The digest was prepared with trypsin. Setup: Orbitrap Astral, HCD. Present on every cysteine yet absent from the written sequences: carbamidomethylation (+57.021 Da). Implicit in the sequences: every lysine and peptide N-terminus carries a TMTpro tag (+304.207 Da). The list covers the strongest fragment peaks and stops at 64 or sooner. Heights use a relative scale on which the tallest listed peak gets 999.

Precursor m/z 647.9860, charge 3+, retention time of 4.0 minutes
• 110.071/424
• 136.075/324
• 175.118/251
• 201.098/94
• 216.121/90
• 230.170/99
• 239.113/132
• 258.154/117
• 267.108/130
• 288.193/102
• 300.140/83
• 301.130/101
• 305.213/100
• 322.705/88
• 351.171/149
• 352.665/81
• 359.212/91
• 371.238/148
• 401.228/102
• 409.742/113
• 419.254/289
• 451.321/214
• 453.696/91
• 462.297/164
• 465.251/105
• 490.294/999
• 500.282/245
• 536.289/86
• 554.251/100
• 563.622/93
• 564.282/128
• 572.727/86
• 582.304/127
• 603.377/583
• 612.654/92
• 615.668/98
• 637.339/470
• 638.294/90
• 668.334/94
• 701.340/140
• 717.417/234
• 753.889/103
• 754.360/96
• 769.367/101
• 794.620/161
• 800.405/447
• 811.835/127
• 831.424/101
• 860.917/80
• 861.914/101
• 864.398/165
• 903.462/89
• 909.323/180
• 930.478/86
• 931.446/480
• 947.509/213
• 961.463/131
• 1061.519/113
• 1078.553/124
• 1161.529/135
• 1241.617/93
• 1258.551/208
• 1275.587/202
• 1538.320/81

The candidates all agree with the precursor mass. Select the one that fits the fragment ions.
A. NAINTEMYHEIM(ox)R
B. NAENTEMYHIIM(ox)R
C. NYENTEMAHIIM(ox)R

Option A. Number of matched b and y ions: 13 for A, 4 for B and 3 for C.

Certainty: near certain
Assignments: b2 = 490.294 | b3 = 603.377 | y7-CH4SO = 931.446 | y5-CH4SO = 637.339 | y6-CH4SO = 800.405 | Imm-H = 110.071 | Imm-Y = 136.075 | b1 = 419.254 | y1 = 175.118 | y4-CH4SO = 500.282 | b4 = 717.417 | b6 = 947.509 | y6 = 864.398 | a2 = 462.297 | y5++ = 351.171 | y3-CH4SO = 371.238 | y5 = 701.340 | y9-CH4SO = 1161.529 | int. HE-CO = 239.113 | int. HE = 267.108 | y4 = 564.282 | b7 = 1078.553 | y2-CH4SO = 258.154 | b7-NH3 = 1061.519 | int. YH = 301.130 | whole tag = 305.213 | b10++ = 754.360 | b8 = 1241.617 | b6-NH3 = 930.478